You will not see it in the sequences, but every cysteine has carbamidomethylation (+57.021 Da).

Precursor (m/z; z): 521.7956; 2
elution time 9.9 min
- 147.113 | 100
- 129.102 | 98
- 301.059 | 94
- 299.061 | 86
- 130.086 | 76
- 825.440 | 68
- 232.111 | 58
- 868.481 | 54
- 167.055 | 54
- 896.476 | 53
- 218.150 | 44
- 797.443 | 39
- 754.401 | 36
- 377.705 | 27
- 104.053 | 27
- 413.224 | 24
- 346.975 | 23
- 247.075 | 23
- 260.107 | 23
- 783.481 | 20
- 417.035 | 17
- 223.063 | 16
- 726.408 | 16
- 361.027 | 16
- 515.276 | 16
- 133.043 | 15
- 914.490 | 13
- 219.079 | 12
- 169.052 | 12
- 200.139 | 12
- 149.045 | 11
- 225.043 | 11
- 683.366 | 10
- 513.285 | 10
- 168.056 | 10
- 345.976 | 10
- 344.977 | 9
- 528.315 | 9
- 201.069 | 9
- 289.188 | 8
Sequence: CVVRPAAAAK
Estimated confidence: 0.99
Elemental formula: C44H79N15O12S
Intensity explained: 64%
Bond coverage: 6 of 9
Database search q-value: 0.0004
Source protein: Fetuin B (fetub, A0A1S3KK24)
Position in protein: 131-140
Taxon: Salmo salar
Neutral mass: 1041.577 Da
Peptide ends: one end was not made by the enzyme
Residues whose order the peaks leave open: C1-V2, V3-R4, P5-A6
Peak assignments:
  129.102 y1-H2O
  130.086 y1-NH3
  133.043 a1
  147.113 y1
  200.139 y2-H2O
  218.150 y2
  232.111 a2
  260.107 b2
  289.188 y3
  377.705 b7 2+
  413.224 b8 2+
  513.285 precursor-NH3 2+
  515.276 b4
  528.315 y6
  683.366 b6
  726.408 a7
  754.401 b7
  783.481 y8
  797.443 a8
  825.440 b8
  868.481 a9
  896.476 b9

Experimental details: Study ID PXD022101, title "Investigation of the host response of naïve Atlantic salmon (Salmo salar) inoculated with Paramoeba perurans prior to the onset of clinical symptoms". The sample was taken from Salmo salar. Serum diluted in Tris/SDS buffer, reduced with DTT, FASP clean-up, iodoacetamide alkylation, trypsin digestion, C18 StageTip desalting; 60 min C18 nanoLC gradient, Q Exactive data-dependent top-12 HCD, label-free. The sample: material: blood serum. Digestion enzyme: trypsin. Tandem mass spectra were obtained on Q Exactive by means of HCD fragmentation.